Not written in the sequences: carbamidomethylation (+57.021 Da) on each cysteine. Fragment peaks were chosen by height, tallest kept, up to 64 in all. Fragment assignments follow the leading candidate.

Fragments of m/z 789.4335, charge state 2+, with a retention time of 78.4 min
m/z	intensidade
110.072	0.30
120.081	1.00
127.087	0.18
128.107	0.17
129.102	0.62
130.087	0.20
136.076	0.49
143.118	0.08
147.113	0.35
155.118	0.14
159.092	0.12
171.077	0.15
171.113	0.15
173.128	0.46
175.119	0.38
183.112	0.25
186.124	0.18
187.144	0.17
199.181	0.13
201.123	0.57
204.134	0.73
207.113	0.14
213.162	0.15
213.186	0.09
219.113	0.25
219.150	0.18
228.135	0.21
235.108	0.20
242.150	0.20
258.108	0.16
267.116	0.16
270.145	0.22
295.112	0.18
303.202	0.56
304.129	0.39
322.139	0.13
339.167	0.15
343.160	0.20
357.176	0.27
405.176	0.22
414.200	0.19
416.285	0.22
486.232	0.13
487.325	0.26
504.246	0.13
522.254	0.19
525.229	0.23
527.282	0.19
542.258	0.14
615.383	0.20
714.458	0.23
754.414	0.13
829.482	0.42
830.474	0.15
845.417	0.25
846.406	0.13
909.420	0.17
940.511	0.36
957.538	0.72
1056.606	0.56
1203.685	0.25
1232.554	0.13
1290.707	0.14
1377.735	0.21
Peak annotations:
* 147.113 = y1 +K
* 204.134 = y2 +G
* 303.202 = y3 +V
* 416.285 = y4 +I
* 487.325 = y5 +A
* 615.383 = y6 +Q
* 714.458 = y7 +V
* 829.482 = y8 +D
* 957.538 = y9 +Q
* 1056.606 = y10 +V
* 1290.707 = y12 +SF
* 1377.735 = y13 +S
* 201.123 = b2 +VT
* 522.254 = b5 +SSF
* 129.102 = y1-18
* 130.087 = y1-17
* 186.124 = y2-18
* 940.511 = y9-17
* 183.112 = b2-18
* 270.145 = b3-18
* 357.176 = b4-18
* 504.246 = b5-18
* 846.406 = b8-18
* 173.128 = a2
* 207.113 = int(SF-28)
* 213.162 = int(IV)
* 228.135 = int(VQ)
* 235.108 = int(SF)
* 304.129 = int(SSF-18)
* 322.139 = int(SSF)
* 343.160 = int(VQD)
* 414.200 = int(DVQA)
* 120.081 = Imm-F
Peptide: VTSSFVQDVQAIVGK
Confidence: 99%
Mods: none
Precursor error: +4.0 ppm
Protein: Probable D-lactate dehydrogenase, mitochondrial (DPMN_171111, A0A9D4IDV7)
Location: 13-27
Organism: Dreissena polymorpha
Order taken from the database: V1-T2, S4-F5

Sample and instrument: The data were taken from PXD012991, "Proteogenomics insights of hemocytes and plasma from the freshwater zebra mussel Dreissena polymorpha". Species of origin: Dreissena polymorpha. Proteins were subjected to digestion with trypsin. Acquisition instrument: Q Exactive.